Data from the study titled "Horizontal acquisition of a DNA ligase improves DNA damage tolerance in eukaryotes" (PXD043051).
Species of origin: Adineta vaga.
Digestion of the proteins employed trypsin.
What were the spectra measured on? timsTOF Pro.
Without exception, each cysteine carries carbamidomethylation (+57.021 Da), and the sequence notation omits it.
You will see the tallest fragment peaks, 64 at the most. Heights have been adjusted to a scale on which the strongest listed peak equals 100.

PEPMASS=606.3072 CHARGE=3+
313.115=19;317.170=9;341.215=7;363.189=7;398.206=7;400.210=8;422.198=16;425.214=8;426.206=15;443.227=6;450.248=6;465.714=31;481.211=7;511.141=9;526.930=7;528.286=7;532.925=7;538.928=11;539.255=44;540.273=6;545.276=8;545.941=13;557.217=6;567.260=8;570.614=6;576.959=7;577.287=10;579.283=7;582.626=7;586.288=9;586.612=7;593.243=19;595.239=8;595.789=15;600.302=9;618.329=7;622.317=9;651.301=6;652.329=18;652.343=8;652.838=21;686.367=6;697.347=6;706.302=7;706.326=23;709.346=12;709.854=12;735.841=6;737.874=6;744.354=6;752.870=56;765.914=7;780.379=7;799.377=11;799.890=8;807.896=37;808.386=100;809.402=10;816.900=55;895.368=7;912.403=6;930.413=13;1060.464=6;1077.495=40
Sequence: AIQSNLLFSHLDDSEK (0.99)
Calculated mass: 1815.9003 Da
Precursor error: -0.3 ppm
Share of listed intensity explained: 53%
Bonds covered: 11 of 15
Observed mass: 1815.900 Da
Peak identities: 363.189 -> y3 +SEK; 593.243 -> y5 +DD; 706.326 -> y6 +L; 422.198 -> y7++ +H; 930.413 -> y8 +S; 465.714 -> y8++; 1077.495 -> y9 +F; 595.789 -> y10++ +L; 652.329 -> y11++ +L; 752.870 -> y13++ +SN; 816.900 -> y14++ +Q; 582.626 -> y15+++ +I; 912.403 -> y8-H2O; 1060.464 -> y9-NH3; 744.354 -> y13-NH3++; 807.896 -> y14-H2O++; 808.386 -> y14-NH3++; 600.302 -> prec-H2O+++; 443.227 -> internal-IQSN